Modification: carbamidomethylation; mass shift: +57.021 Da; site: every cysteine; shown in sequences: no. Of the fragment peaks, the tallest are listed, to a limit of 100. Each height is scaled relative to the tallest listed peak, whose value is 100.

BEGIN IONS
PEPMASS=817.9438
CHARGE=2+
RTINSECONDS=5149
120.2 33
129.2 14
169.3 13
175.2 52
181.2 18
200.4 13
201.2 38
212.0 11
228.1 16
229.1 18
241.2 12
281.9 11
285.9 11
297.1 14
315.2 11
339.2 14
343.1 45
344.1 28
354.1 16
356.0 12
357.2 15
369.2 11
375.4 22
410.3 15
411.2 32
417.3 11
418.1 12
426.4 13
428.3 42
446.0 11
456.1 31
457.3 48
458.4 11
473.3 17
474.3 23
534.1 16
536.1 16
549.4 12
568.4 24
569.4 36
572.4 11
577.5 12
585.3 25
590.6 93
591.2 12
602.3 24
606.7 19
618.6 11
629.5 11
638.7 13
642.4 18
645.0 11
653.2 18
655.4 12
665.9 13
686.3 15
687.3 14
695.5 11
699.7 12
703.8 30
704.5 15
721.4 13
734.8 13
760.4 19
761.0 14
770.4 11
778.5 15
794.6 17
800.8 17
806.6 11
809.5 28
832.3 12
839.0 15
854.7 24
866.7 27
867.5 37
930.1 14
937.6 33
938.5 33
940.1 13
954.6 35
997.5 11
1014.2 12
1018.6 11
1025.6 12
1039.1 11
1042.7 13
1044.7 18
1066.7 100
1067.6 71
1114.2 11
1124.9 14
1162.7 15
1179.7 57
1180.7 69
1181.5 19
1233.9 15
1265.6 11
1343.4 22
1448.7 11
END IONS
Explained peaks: 175.2 [y1] | 473.3 [y4] | 602.3 [y5] | 866.7 [y7] | 937.6 [y8] | 1066.7 [y9] | 534.1 [y9 2+] | 1179.7 [y10] | 590.6 [y10 2+] | 229.1 [b2] | 343.1 [b4] | 456.1 [b5] | 569.4 [b6] | 201.2 [a2] | 315.2 [a4] | 428.3 [a5] | 1162.7 [b11 or y10-NH3] | 1067.6 [y9 M+1]
Call: DLGGLIEAYTEVAKR, 0.99
Chemical formula: C72H119N19O24; Calculated mass: 1633.8675 Da; Explained intensity: 34%; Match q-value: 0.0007; From protein: Phosphoribosylaminoimidazole-succinocarboxamide synthase (purC, B7L1X6); Position in protein: 231-245; Precursor neutral mass: 1633.873 Da

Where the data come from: Source organism: Methylorubrum extorquens PA1. Recorded for this sample: strain: PA1; material: bacterial cells. Proteolysis was carried out with trypsin. Instrument: Orbitrap Fusion; fragmentation: HCD. Fragment tolerance: 0.5 m/z.